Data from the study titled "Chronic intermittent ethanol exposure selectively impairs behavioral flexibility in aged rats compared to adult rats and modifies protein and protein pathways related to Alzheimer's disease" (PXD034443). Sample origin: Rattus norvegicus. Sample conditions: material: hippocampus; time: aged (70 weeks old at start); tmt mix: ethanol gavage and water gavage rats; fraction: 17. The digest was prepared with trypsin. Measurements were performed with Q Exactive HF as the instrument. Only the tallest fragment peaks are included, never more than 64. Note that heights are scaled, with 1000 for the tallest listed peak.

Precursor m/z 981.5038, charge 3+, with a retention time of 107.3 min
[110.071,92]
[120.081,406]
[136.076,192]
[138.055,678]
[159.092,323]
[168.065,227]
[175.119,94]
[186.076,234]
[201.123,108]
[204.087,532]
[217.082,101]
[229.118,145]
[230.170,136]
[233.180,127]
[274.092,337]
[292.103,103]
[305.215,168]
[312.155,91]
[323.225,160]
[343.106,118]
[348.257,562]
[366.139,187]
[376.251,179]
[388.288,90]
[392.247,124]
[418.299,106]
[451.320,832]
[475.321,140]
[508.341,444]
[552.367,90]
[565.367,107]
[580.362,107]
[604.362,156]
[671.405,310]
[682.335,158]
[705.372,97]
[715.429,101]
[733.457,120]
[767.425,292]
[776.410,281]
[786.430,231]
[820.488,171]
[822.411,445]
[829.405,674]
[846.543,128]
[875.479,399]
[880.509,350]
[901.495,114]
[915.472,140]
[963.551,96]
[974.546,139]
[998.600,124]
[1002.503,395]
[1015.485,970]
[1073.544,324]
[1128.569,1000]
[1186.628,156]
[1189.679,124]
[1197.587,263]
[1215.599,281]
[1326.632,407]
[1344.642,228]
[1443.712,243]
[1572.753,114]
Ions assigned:
mz,ion
451.320,y1 +K[TMTpro]
508.341,y2 +G
671.405,y3 +Y
786.430,y4 +D
915.472,y5 +E
1002.503,y6 +S
1073.544,y7 +A
1186.628,y8 +L
682.335,b3 +[TMTpro]-DFD
829.405,b4 +F
1015.485,b5 +W
1128.569,b6 +L
1215.599,b7 +S
1344.642,b8 +E
1443.712,b9 +V
1572.753,b10 +E
1197.587,b7-H2O
1326.632,b8-H2O
392.247,a1
201.123,int(LS)
217.082,int(SE)
229.118,int(EV)
120.081,imm F
136.076,imm Y
159.092,imm W
305.215,whole tag
Best match: [TMTpro]-DFDFWLSEVEALLASEDYGK[TMTpro]
Assignment confidence: 0.99
Modified residues: a TMTpro tag on the N-terminus and a TMTpro tag on K20
Bond coverage: 16 of 19
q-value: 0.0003
Observed mass: 2941.490 Da
Residues the ladder does not order: D1-D3, A11-L12